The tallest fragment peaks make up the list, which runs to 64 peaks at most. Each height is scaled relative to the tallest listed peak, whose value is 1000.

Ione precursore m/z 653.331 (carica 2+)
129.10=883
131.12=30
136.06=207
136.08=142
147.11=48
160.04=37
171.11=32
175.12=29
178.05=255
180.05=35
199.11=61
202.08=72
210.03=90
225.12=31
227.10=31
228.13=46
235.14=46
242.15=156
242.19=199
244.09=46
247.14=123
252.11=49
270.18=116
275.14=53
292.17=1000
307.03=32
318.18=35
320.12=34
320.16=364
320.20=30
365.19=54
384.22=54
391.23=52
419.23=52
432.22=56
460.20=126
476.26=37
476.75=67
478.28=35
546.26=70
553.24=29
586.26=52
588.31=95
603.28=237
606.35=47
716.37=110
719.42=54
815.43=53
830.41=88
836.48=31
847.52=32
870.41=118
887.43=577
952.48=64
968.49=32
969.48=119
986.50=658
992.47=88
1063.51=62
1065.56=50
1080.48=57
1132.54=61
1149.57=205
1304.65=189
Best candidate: [+57.0215]-VYVGNLGNNGNK
Match confidence: medium, 75%
Lower-ranked matches: -
Measured neutral mass: 1304.647 Da
Assignments: 129.10 a1+, 136.08 imm. Y, 147.11 y1+, 171.11 LG internal, 228.13 NL internal, 292.17 a2+, 318.18 y3+, 320.16 b2+, 384.22 VGNL internal, 391.23 a3+, 419.23 b3+, 432.22 y4+, 546.26 y5+, 586.26 y6-NH3+, 603.28 y6+, 716.37 y7+, 830.41 y8+, 870.41 y9-NH3+, 887.43 y9+, 969.48 y10-NH3+, 986.50 y10+, 1132.54 y11-NH3+, 1149.57 y11+

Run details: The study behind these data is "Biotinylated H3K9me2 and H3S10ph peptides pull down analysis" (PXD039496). The sample originates from Mus musculus. Conditions of this sample: strain: EGFP-SSC cell line; material: spermatogonial stem cell lysate; time: 48 h differentiation co-culture; extract: biotin-streptavidin peptide pull-down, on-bead digest. Digestion protease: trypsin. Data acquired on Orbitrap Fusion Lumos. Processing: isotope clusters collapsed and converted to charge 1; other peaks left as measured.